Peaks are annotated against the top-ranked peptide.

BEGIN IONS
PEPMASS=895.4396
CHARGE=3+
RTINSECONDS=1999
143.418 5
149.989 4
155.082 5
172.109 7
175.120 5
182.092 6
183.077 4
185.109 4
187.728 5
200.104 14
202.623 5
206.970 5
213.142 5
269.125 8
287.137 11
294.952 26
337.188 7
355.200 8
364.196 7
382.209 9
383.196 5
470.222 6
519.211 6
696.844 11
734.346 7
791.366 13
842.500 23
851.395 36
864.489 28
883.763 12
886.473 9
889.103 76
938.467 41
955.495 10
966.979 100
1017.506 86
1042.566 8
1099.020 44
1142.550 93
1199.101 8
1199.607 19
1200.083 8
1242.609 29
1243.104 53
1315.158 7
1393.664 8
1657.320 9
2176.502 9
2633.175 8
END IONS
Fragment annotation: y1 = 175.120, y8 = 955.495, y12++ = 696.844, y16++ = 938.467, y17++ = 966.979, y18++ = 1017.506, y20++ = 1142.550, y21++ = 1199.101, y22++ = 1242.609, b2 = 200.104, b3 = 287.137, b2-H2O = 182.092, b2-NH3 = 183.077, b3-H2O = 269.125, b4-H2O = 382.209, b4-NH3 = 383.196, b5-NH3 = 470.222, b7-NH3 = 734.346, b8-NH3 = 791.366, a2 = 172.109, prec-H2O+++ = 889.103, internal GP = 155.082, y21++ iso1 = 1199.607, y22++ iso1 = 1243.104
Top hit: QASISYTGPTERPPNEPEETPVQR at M+1
Reliability: good, 90%
PTMs: none
Molecular formula: C114H179N33O42

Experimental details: Species of origin: Homo sapiens. Spectra were acquired by HCD fragmentation.